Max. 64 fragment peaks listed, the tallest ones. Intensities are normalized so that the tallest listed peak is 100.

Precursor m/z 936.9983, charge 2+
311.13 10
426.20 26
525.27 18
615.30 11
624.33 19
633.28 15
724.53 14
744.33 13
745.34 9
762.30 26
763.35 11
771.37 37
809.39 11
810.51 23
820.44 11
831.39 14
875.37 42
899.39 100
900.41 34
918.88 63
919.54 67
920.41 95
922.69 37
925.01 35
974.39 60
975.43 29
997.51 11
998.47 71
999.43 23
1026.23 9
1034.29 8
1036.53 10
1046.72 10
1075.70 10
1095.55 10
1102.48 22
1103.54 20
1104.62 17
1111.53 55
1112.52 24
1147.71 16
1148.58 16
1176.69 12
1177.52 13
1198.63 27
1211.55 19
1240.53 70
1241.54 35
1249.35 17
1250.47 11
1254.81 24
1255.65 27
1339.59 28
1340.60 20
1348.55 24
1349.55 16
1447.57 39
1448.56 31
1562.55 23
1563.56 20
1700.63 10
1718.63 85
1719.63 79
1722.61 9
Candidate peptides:
- LGFSEVELVQM[Oxidation]VVDGVK[Label:13C(6)15N(2)] 0.99
Elemental formula: C77[13C]6H137N17[15N]2O27S | Explained intensity: 53% | Bond coverage: 10 of 16 | Source protein: Creatine kinase B-type (CKB, P12277) | Residues: 342-358 | Species: Homo sapiens | Measured neutral mass: 1871.982 Da | Residues whose order the peaks leave open: L1-E5, G15-K17
Fragment annotation: 899.39 y8, 998.47 y9, 1240.53 y11, 974.39 b9, 1111.53 y10, 875.37 b8, 1447.57 b13, 771.37 y7, 1241.54 y11 13C, 900.41 y8 13C, 1448.56 b13 13C, 975.43 b9 13C, 1339.59 y12, 762.30 b7, 426.20 y4, 1348.55 b12, 1112.52 y10 13C, 1562.55 b14, 999.43 y9 13C, 1102.48 b10, 1340.60 y12 13C, 1563.56 b14 13C, 624.33 y6, 525.27 y5, 1349.55 b12 13C, 633.28 b6, 744.33 b7-H2O, 615.30 b6-H2O, 763.35 b7 13C, 311.13 y3

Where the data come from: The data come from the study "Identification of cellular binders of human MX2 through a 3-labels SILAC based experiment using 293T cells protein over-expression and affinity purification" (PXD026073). The analysed material came from Homo sapiens. Sample details: strain: 293T; material: cell lysate; extract: streptavidin affinity purification. The proteins underwent trypsin digestion. The measurements were made on LTQ Orbitrap Velos. Expect fragment mass errors of up to 0.5 m/z.